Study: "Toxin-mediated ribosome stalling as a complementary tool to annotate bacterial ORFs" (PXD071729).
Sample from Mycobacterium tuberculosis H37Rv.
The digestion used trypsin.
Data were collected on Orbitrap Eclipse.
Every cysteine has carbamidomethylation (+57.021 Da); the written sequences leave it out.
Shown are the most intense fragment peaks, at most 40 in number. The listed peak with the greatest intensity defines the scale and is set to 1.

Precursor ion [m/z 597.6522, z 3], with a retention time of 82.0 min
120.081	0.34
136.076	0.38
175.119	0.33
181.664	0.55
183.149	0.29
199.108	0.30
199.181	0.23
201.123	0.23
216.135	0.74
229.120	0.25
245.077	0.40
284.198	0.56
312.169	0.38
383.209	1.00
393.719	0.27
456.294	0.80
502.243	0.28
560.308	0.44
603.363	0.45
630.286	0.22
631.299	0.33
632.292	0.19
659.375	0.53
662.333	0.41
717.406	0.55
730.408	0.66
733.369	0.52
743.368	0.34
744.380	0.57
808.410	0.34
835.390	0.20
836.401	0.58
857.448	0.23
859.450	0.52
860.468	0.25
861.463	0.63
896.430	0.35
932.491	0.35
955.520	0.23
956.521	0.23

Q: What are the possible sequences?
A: RSVLFNSGAEAVENAVK
P(correct): 99%

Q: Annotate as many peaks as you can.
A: 456.29 (b4) | 216.14 (y4²⁺) | 730.41 (y7) | 861.46 (b8) | 717.41 (b6) | 659.38 (y6) | 859.45 (y8) | 603.36 (b5) | 560.31 (y5) | 932.49 (b9) | 120.08 (imm F) | 393.72 (b7-H2O²⁺)

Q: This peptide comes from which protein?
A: 4-aminobutyrate aminotransferase (gabT, P9WQ79), residues 119 to 135.

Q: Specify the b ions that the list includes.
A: b4, b5, b6, b8 and b9.

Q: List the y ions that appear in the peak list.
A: y4, y5, y6, y7 and y8.